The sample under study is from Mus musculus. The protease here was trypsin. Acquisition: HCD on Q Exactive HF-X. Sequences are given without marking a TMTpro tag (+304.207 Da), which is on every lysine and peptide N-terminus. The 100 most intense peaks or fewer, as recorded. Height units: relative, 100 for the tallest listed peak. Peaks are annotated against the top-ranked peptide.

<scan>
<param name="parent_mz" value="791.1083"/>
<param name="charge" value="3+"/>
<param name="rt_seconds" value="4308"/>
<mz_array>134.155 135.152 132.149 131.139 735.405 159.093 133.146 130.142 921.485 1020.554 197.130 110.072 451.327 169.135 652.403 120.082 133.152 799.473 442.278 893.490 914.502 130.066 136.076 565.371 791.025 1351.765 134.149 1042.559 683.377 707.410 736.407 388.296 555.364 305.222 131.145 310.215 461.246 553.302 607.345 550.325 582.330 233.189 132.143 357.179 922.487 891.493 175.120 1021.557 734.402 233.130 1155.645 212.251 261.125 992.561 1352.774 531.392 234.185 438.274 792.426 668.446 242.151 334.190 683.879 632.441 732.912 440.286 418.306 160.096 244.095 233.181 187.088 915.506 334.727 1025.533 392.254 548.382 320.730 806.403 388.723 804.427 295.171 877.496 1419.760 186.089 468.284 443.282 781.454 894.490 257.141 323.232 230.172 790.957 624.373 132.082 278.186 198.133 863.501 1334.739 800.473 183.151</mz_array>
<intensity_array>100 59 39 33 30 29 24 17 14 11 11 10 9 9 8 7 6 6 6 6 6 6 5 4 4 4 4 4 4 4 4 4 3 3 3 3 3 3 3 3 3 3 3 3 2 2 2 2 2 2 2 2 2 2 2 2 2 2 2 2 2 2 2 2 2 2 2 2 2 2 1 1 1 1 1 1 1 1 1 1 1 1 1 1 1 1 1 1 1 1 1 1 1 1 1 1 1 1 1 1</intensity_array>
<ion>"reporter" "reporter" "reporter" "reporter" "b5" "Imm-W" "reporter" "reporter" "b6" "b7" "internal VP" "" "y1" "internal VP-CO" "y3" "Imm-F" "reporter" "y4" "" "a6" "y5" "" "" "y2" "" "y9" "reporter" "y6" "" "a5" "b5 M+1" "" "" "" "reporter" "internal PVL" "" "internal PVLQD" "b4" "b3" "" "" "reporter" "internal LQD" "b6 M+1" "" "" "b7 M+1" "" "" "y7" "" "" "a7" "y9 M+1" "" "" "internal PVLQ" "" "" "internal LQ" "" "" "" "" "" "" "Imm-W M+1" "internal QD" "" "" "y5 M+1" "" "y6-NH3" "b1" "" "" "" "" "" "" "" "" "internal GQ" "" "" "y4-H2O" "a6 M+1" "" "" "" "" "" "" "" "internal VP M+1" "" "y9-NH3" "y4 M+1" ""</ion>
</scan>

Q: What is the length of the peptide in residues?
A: Residues: 16.

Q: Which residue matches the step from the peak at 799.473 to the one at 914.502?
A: The observed gap, 115.029, agrees with the residue mass of aspartate (D), 115.027.

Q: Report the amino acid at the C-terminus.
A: It is lysine (K).

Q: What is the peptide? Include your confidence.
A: SGTGQWVPVLQDFSNK (very high)

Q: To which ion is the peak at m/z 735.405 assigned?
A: m/z 735.405 is due to b5, that is, the first 5 residues (SGTGQ), charge 1+.

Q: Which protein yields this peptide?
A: T-cell immunomodulatory protein (Itfg1, Q99KW9), residues 293 to 308.

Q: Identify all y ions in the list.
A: y1, y2, y3, y4, y5, y6, y7 and y9.

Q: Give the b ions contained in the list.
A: b1, b3, b4, b5, b6 and b7.